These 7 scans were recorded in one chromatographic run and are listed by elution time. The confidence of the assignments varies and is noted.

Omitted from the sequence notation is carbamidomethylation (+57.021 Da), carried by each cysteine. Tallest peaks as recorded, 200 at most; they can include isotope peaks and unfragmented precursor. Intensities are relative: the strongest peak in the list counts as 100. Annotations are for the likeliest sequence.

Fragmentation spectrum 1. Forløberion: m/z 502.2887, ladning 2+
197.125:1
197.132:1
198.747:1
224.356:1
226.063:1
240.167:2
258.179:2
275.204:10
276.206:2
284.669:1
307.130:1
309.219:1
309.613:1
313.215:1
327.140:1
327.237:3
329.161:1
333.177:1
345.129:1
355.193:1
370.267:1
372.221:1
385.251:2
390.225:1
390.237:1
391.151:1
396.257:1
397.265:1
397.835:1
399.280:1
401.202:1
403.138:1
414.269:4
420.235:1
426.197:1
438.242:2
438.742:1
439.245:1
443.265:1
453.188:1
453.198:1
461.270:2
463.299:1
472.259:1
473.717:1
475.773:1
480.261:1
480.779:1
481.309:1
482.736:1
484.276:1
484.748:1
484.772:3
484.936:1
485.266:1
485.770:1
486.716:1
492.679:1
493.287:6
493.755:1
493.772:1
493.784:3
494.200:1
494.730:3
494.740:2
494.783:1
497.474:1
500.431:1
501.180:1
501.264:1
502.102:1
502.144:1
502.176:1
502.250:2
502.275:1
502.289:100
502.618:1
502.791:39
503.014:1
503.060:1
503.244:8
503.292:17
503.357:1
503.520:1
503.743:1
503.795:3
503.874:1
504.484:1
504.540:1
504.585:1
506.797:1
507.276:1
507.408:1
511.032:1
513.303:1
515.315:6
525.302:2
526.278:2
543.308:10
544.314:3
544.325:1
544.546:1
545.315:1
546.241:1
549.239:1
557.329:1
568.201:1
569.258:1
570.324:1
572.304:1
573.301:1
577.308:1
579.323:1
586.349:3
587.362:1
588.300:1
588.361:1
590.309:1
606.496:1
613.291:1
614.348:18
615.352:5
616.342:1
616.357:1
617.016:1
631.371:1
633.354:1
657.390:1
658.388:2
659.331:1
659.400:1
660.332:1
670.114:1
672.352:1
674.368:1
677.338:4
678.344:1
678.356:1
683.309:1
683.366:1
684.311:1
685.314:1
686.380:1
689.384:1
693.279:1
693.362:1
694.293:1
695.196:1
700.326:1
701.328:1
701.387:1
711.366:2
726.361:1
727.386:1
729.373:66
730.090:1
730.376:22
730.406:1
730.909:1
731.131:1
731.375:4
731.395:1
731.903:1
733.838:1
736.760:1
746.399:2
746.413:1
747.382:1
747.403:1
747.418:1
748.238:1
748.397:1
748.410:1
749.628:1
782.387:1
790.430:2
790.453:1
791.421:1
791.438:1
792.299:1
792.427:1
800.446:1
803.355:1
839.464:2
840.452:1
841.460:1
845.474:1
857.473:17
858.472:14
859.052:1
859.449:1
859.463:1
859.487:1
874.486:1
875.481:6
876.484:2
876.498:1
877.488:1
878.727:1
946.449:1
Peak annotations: y2 = 275.204; y3 = 390.237; y4 = 461.270; y5 = 590.309; y6 = 677.338; y7 = 790.430; b3 = 327.237; b4 = 414.269; b5 = 543.308; b6 = 614.348; b7 = 729.373; b8 = 857.473; y2-NH3 = 258.179; y3-H2O = 372.221; y4-H2O = 443.265; y5-H2O = 572.304; y6-H2O = 659.331; b2-NH3 = 197.132; b4-H2O = 396.257; b5-H2O = 525.302; b5-NH3 = 526.278; b7-H2O = 711.366; b8-H2O = 839.464; b8-NH3 = 840.452; b8-H2O++ = 420.235; a5 = 515.315; a6 = 586.349; precursor-H2O++ = 493.287; precursor-NH3++ = 493.772; precursor++ = 502.289; int(ISEA) = 401.202; y2 isotope = 276.206; precursor-H2O++ isotope = 493.784; precursor++ isotope = 502.791; b5 isotope = 544.314; b5 2nd isotope = 545.315; b6 isotope = 615.352; b6 2nd isotope = 616.357; y6-H2O isotope = 660.332; y6 isotope = 678.344; b7 isotope = 730.376; y7 isotope = 791.438; b8-NH3 isotope = 841.460; b8 isotope = 858.472
Top hit: GK(me2)ISEADKK
Estimated confidence: highly likely, 90%
Protein match: Heat shock 70 kDa protein 1A (HSPA1A, P0DMV8) | Position in protein: 560-568

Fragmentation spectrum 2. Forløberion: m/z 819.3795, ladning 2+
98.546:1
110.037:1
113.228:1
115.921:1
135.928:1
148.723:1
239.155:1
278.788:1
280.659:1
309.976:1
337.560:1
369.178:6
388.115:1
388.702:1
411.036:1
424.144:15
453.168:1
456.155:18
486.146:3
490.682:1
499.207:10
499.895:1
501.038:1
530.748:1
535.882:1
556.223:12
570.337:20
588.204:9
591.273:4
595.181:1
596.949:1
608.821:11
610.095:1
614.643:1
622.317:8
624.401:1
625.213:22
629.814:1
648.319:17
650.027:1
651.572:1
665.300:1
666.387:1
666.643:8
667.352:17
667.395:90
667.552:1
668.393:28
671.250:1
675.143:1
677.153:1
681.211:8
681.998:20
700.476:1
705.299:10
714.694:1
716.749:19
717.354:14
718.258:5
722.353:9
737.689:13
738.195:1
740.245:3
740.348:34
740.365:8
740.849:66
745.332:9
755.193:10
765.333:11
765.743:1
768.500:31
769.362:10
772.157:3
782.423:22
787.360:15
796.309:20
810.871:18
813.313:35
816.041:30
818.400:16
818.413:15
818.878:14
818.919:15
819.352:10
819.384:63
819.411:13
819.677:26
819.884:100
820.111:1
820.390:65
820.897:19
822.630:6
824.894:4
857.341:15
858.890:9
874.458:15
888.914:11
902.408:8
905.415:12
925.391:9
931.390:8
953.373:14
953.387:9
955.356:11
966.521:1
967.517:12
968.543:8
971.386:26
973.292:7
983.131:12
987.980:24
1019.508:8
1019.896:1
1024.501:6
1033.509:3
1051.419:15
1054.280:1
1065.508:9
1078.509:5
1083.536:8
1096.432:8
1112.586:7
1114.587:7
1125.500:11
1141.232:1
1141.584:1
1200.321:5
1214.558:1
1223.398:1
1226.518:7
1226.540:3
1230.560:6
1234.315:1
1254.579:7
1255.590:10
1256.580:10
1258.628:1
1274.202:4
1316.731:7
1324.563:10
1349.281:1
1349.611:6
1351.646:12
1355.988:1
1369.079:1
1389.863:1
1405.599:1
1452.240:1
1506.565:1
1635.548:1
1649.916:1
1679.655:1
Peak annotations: y5 = 570.337; y6 = 667.395; y7 = 782.423; y11 = 1254.579; y13++ = 740.348; b5 = 499.207; b9 = 971.386; b13 = 1349.611; y9-NH3 = 1065.508; b9-H2O = 953.373; b10-NH3 = 1051.419; precursor-NH3++ = 810.871; precursor++ = 819.384; y6 isotope = 668.393; precursor++ isotope = 819.884; precursor++ 2nd isotope = 820.390; precursor++ 3rd isotope = 820.897; y11 isotope = 1255.590
Top hit: TGPQN(deam)GWNDPPALNR
Estimated confidence: highly likely, 90%
Alternative assignments: TGPQNGWN(deam)DPPALNR [less likely, 10%]
The site of the modification is ambiguous.
Protein match: Protein transport protein Sec31A (SEC31A, O94979) | Position in protein: 989-1003

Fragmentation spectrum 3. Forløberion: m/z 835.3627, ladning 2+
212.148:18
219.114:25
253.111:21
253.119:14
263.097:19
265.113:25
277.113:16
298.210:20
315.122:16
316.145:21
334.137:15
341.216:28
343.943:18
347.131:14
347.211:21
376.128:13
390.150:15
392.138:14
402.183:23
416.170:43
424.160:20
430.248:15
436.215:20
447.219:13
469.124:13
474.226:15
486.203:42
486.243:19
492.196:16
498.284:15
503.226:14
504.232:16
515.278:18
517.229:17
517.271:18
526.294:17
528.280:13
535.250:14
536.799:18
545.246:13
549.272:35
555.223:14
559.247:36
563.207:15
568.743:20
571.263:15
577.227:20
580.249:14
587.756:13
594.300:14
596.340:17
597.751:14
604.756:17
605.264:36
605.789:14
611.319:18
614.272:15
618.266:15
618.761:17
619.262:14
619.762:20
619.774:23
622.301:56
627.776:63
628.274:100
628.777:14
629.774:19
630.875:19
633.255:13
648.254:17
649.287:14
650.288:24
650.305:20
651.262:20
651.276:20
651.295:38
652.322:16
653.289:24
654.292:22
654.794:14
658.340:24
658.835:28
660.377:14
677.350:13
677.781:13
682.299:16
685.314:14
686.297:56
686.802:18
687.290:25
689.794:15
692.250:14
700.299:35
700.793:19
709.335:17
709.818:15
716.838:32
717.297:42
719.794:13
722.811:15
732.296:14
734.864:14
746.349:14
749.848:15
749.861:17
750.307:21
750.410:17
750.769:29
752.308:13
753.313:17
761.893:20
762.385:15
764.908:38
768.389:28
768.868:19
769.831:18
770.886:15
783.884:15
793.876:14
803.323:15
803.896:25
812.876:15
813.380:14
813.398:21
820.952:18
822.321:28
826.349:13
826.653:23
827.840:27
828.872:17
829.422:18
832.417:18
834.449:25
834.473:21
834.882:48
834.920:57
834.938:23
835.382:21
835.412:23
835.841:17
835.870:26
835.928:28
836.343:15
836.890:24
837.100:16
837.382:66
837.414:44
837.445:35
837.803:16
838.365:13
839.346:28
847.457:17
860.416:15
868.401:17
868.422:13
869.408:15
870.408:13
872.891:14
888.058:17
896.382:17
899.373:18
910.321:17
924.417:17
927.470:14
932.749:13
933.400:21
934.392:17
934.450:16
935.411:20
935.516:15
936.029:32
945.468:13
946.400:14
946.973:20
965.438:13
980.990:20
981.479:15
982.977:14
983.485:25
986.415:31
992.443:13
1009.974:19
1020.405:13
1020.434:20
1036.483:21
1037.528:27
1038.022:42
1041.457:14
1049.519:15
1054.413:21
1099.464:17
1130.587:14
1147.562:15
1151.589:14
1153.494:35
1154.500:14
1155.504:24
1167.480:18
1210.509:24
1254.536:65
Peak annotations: y2 = 253.119; y4 = 517.229; y9 = 933.400; y10 = 1020.434; y11 = 1167.480; b5 = 503.226; b6 = 650.305; b8 = 838.365; b12 = 1153.494; b13 = 1254.536; b5-NH3 = 486.203; a6 = 622.301; precursor-H2O++ = 826.349; b12 isotope = 1154.500
Top hit: LSGNMFSTGSGNTYAY
Estimated confidence: about even, 60%

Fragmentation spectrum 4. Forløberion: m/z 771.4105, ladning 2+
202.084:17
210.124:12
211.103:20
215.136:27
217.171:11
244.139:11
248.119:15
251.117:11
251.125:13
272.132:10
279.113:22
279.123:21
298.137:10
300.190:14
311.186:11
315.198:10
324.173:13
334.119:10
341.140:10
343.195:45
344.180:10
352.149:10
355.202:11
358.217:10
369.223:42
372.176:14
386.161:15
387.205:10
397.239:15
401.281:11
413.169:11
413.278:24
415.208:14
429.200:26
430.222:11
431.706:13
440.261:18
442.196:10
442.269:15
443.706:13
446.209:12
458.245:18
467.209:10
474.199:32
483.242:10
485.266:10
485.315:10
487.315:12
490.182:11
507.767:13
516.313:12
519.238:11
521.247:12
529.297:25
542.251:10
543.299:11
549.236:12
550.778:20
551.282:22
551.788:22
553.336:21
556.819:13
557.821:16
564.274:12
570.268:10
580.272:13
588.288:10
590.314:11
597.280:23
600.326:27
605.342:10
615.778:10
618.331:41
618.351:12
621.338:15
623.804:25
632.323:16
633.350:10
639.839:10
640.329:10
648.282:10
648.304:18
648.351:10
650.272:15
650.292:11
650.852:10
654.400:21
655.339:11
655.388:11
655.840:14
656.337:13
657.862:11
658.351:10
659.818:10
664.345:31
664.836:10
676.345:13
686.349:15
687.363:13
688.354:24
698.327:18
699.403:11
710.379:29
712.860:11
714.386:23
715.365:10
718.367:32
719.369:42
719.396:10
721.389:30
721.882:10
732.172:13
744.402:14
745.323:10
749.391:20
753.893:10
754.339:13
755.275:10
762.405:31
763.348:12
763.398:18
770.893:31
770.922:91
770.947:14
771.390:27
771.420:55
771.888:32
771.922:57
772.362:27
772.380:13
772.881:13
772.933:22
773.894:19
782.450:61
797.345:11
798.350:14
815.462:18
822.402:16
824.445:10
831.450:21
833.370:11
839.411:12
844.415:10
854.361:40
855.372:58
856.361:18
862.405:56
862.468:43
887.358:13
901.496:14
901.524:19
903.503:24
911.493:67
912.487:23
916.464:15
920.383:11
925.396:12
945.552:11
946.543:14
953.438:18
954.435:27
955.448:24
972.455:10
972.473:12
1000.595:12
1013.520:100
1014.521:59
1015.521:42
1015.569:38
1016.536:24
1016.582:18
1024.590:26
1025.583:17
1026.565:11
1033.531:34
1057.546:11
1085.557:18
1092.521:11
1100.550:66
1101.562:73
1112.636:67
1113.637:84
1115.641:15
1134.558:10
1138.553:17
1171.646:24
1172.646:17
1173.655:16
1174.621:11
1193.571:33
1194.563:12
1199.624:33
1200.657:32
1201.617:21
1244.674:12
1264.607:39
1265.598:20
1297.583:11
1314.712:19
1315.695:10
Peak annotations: y3 = 401.281; y4 = 516.313; y6 = 688.354; y8 = 916.464; y9 = 1013.520; y10 = 1100.550; y10++ = 550.778; y11 = 1199.624; y11++ = 600.326; y12++ = 664.345; b2 = 215.136; b3 = 343.195; b4 = 442.269; b5 = 529.297; y12-H2O++ = 655.339; y12-NH3++ = 655.840; a3 = 315.198; precursor-H2O++ = 762.405; y10++ isotope = 551.282; y10++ 2nd isotope = 551.788; y12-NH3++ isotope = 656.337; y9 isotope = 1014.521; y9 2nd isotope = 1015.521; y10 isotope = 1101.562
Top hit: TLQVSPLDN(deam)GDLIR
Estimated confidence: about even, 50%

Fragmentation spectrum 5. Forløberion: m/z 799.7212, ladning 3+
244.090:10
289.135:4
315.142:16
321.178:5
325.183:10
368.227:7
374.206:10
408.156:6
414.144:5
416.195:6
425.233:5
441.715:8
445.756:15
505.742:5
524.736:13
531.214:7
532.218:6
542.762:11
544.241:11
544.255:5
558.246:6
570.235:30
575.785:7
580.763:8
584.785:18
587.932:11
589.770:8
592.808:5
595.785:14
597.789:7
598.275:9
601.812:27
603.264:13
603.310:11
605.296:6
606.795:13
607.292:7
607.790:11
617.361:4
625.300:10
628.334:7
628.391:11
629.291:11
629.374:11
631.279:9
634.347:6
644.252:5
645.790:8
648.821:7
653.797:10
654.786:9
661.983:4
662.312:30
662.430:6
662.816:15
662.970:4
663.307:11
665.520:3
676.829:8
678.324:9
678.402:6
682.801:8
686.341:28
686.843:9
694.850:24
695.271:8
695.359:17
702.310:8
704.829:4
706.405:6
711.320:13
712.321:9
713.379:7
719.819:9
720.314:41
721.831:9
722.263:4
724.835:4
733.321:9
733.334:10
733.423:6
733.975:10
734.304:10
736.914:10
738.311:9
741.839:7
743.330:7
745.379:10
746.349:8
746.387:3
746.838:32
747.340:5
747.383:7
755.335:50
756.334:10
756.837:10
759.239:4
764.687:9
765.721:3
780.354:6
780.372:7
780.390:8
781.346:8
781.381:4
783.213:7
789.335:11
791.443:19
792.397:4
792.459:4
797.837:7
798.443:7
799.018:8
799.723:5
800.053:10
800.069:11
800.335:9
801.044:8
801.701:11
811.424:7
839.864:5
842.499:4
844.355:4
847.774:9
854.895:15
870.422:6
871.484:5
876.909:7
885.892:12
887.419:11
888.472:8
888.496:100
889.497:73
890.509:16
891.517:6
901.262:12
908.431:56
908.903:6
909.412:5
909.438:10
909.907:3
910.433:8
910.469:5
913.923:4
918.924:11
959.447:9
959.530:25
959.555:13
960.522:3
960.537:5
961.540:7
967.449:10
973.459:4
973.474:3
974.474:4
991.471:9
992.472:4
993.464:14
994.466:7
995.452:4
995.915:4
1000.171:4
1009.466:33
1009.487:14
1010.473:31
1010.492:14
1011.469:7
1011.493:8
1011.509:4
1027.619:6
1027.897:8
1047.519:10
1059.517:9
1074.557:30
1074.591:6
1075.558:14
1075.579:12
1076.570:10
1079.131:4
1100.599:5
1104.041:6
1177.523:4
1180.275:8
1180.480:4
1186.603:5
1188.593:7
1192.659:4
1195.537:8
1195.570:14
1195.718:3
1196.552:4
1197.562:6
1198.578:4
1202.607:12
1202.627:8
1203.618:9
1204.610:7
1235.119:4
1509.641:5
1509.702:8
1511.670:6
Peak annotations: y3 = 368.227; y5 = 628.391; y6 = 791.443; y7 = 888.496; y8 = 959.530; y9 = 1074.557; y10 = 1202.627; y10++ = 601.812; y11++ = 694.850; y12++ = 745.379; y17++ = 1047.519; b5 = 570.235; b7 = 780.372; b8 = 908.431; b9 = 1009.487; b10 = 1195.570; b10++ = 598.275; b11++ = 662.312; b12++ = 719.819; b13 = 1509.702; b13++ = 755.335; y10-H2O++ = 592.808; y11-NH3++ = 686.341; y18-H2O++ = 1104.041; b9-H2O = 991.471; b10-H2O = 1177.523; b10-NH3++ = 589.770; b11-NH3++ = 653.797; b12-NH3++ = 711.320; b13-H2O++ = 746.349; b13-NH3++ = 746.838; precursor+++ = 799.723; int(WQ) = 315.142; int(PYI) = 374.206; int(QTW) = 416.195; int(PYIFIV) = 733.423; b11++ isotope = 662.816; y11-NH3++ isotope = 686.843; b13-NH3++ isotope = 747.340; b7 isotope = 781.381; precursor+++ isotope = 800.053; y7 isotope = 889.497; y7 2nd isotope = 890.509; y7 3rd isotope = 891.517; b8 isotope = 909.438; y8 isotope = 960.537; b9-H2O isotope = 992.472; b9 isotope = 1010.492; b9 2nd isotope = 1011.493; y9 isotope = 1075.558; y9 2nd isotope = 1076.570
Top hit: TAMHEPLQTWQDAPYIFIVH
Estimated confidence: almost certain, 99%
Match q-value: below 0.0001 | Protein match: Transmembrane protein 87A (TMEM87A, Q8NBN3) | Position in protein: 168-187

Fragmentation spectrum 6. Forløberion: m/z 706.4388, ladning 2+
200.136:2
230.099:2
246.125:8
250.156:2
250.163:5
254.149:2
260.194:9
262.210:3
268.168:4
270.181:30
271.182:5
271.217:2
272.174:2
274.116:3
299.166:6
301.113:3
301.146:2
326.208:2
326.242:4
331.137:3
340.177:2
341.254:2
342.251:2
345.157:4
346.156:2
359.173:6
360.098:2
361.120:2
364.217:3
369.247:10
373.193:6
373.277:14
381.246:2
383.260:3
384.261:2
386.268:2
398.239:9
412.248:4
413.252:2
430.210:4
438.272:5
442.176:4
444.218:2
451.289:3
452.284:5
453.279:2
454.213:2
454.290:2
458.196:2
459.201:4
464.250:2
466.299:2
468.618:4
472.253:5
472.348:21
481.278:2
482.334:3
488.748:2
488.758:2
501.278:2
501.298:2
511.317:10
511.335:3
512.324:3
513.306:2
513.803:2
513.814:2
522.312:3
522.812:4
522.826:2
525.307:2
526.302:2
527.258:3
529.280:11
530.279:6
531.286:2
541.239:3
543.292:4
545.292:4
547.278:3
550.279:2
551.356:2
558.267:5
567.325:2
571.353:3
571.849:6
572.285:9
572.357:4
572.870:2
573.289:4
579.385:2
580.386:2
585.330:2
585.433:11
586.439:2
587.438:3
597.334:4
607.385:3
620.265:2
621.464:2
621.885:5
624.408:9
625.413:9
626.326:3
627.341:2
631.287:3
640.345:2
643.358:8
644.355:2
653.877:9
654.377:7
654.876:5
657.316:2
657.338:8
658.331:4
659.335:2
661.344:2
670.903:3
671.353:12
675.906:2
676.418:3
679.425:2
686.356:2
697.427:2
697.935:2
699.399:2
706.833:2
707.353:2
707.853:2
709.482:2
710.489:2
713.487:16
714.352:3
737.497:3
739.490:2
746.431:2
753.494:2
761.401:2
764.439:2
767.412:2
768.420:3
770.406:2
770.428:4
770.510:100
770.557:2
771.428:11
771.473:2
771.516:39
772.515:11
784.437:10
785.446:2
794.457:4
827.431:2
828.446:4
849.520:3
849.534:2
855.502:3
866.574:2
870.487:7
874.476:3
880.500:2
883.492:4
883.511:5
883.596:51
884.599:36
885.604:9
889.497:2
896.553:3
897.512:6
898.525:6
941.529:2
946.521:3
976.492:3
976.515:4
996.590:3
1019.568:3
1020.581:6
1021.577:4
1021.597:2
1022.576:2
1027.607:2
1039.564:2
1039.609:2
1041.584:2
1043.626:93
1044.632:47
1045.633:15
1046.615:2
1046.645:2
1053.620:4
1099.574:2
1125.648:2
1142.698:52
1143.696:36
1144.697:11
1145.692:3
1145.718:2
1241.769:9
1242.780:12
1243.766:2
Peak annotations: y2 = 260.194; y3 = 373.277; y4 = 472.348; y5 = 585.433; y6 = 713.487; y7 = 770.510; y8 = 883.596; y9 = 1043.626; y9++ = 522.312; y10 = 1142.698; y10++ = 571.849; y11 = 1241.769; b3 = 270.181; b4 = 369.247; b5 = 529.280; b8 = 827.431; b10 = 1039.609; y7-NH3 = 753.494; y8-NH3 = 866.574; y9-NH3++ = 513.803; y10-NH3 = 1125.648; b10-H2O = 1021.597; a4 = 341.254; precursor-H2O++ = 697.427; int(IVL) = 326.242; int(VVC) = 359.173; int(GQIV) = 398.239; int(VCIG) = 430.210; int(CIGQ) = 459.201; b3 isotope = 271.182; y9++ isotope = 522.812; b5 isotope = 530.279; b5 2nd isotope = 531.286; y5 isotope = 586.439; y8 isotope = 884.599; y8 2nd isotope = 885.604; y9 isotope = 1044.632; y9 2nd isotope = 1045.633; y9 3rd isotope = 1046.645; y10 isotope = 1143.696; y10 2nd isotope = 1144.697; y10 3rd isotope = 1145.692; y11 isotope = 1242.780
Top hit: AVVVCIGQIVLLK
Estimated confidence: almost certain, 99%
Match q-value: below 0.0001 | Protein match: WD repeat-containing protein 1 (WDR1, O75083) | Position in protein: 421-433

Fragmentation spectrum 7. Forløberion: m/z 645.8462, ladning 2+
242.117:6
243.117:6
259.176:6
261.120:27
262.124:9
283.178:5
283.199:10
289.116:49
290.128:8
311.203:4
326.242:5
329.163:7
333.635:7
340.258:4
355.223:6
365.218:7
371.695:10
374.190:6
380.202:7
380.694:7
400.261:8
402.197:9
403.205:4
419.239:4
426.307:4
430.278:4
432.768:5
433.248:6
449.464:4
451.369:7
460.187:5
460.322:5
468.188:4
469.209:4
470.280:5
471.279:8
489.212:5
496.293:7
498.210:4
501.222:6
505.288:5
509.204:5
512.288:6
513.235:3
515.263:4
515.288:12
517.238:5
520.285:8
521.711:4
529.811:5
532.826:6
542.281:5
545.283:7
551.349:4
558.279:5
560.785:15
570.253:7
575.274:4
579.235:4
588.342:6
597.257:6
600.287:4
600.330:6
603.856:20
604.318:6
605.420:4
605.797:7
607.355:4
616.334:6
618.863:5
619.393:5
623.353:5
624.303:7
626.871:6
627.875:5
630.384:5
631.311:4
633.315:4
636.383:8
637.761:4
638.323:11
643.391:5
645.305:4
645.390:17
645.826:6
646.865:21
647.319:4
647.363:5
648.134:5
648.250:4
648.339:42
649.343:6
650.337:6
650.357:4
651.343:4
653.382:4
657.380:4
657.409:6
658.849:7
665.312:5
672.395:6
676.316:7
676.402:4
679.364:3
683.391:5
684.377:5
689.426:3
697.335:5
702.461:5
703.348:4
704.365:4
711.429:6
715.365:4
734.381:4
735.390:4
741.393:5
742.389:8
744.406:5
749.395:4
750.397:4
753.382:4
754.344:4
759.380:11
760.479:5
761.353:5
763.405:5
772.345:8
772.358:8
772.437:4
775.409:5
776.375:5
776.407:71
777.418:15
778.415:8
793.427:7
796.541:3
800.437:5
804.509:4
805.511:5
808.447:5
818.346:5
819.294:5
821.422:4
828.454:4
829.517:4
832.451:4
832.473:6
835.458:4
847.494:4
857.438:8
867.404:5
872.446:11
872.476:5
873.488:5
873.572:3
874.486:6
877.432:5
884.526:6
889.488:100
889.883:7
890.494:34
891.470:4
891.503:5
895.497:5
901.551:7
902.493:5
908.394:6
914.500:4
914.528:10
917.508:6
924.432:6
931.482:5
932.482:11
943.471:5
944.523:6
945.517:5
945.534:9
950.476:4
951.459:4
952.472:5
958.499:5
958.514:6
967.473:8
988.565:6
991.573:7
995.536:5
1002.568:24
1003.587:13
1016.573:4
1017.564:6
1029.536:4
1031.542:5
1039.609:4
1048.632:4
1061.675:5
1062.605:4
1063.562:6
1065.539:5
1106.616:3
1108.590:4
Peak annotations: y3 = 419.239; y4 = 520.285; y5 = 648.339; y6 = 776.407; y7 = 889.488; y8 = 1002.568; b2 = 289.116; b3 = 402.197; b4 = 515.288; b7 = 872.446; y5-NH3 = 631.311; y6-NH3 = 759.380; y7-NH3 = 872.476; b6-H2O = 753.382; a2 = 261.120; int(QQTM) = 489.212; a2 isotope = 262.124; y5 isotope = 649.343; y6 isotope = 777.418; y6 2nd isotope = 778.415; y7 isotope = 890.494; y7 2nd isotope = 891.503
Top hit: (+26)-DFLLQQTMLR
Estimated confidence: highly likely, 85%
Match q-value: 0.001 | Protein match: Lactoylglutathione lyase (GLO1, Q04760) | Position in protein: 29-38

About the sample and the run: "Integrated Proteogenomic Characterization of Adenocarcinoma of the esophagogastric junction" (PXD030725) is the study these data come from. Source species: Homo sapiens. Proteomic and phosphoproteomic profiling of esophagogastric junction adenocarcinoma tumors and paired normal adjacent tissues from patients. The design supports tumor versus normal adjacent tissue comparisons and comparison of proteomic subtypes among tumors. The sample: material: esophagogastric junction tissue. Proteins were subjected to digestion with trypsin. Measured on autoflex.